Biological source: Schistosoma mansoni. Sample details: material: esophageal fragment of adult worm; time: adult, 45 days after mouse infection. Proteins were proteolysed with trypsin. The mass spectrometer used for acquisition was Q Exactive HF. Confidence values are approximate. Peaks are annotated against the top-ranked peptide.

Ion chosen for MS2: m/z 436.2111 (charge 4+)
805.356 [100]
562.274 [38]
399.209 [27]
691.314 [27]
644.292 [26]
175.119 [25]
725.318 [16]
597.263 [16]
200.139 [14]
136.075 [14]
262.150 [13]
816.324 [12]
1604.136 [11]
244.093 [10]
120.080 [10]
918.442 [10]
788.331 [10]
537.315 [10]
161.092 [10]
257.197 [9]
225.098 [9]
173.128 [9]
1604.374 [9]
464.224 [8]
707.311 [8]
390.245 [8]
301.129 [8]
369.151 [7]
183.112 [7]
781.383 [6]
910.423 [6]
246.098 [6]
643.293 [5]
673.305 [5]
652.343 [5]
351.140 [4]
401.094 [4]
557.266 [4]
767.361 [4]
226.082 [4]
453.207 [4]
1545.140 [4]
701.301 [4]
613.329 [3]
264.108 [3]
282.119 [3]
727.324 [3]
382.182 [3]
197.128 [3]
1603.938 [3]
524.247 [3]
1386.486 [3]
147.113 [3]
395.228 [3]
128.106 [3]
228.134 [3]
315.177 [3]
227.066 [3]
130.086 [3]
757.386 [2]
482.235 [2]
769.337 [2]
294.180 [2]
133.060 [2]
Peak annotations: 136.075: immonium Y | 175.119: y1+ | 200.139: int IN-CO | 225.098: int SH | 228.134: int IN | 244.093: int DQ | 262.150: y2+ | 264.108: int GSH-H2O | 282.119: int GSH | 301.129: int YH | 369.151: int GSHS | 382.182: y3-NH3+ | 399.209: y3+ | 453.207: int HSID | 562.274: y4+ | 673.305: y5-H2O+ | 691.314: y5+ | 788.331: y6-NH3+ | 805.356: y6+ | 918.442: y7+
ID: VGSHSIDQINEYHSR
Match probability: 0.99
Runners-up: none found
PTMs: none
Formula: C73H112N24O26
Calculated monoisotopic mass: 1740.8180 Da
Explained intensity: 55%
Bonds covered: 7 of 14
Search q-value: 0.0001
Probably mixed in: TSPQDGLHEEDFSKR (4+), giving 390.245: y3+ | 537.315: y4+ | 652.343: y5+ | 781.383: y6+ | 910.423: y7+